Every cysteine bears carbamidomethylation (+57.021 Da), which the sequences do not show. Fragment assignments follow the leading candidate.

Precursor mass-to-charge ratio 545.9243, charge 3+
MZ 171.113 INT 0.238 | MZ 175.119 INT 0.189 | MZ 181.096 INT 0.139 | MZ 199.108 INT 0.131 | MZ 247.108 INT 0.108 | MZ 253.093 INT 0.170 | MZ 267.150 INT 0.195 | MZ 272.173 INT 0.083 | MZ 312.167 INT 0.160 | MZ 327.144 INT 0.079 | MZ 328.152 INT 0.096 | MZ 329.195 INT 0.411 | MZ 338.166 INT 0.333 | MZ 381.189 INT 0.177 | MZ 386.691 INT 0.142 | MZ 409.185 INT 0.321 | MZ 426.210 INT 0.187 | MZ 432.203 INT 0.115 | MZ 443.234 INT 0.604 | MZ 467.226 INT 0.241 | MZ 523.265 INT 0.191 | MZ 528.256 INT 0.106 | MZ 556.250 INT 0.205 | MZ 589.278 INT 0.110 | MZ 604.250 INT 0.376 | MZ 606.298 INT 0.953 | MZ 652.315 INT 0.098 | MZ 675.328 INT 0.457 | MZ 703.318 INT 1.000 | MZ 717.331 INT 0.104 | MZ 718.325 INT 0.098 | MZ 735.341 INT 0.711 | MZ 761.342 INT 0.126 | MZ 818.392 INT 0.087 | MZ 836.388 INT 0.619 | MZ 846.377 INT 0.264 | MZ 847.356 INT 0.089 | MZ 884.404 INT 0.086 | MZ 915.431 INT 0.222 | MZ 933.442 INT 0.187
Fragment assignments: b6 = 703.318, y5 = 606.298, y6 = 735.341, y7 = 836.388, y4 = 443.234, a6 = 675.328, y3 = 329.195, b5 = 604.250, internal-HDGV = 409.185, y8^2+ = 467.226, internal-PT-CO = 171.113, y8-H2O = 915.431, a2 = 267.150, y1 = 175.119, y4-NH3 = 426.210, y8 = 933.442, internal-HD = 253.093, y3-NH3 = 312.167, internal-PT-H2O = 181.096, internal-PT = 199.108, b3 = 432.203, y5-NH3 = 589.278, y6-H2O = 717.331, internal-PTE = 328.152, y2 = 272.173
Top candidate: FFHDGVPTEYNGPR (0.99)
PTMs: none
Formula: C75H102N20O22
Calculated mass: 1634.7478 Da
Bond coverage: 10 of 13
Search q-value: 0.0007
Species: Ramazzottius varieornatus
Neutral mass: 1634.751 Da
Stretches of unproven order: F1-H3, D4-G5

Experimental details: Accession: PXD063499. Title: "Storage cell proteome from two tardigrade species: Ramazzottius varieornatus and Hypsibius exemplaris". Organisms in this study: Ramazzottius varieornatus and Hypsibius exemplaris. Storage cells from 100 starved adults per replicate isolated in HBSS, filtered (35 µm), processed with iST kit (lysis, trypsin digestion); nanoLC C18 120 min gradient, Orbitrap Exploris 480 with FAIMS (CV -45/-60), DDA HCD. The sample: material: storage cells; treatment: starved 48 h. Proteolysis was carried out with trypsin. Measured on Orbitrap Exploris 480 (HCD).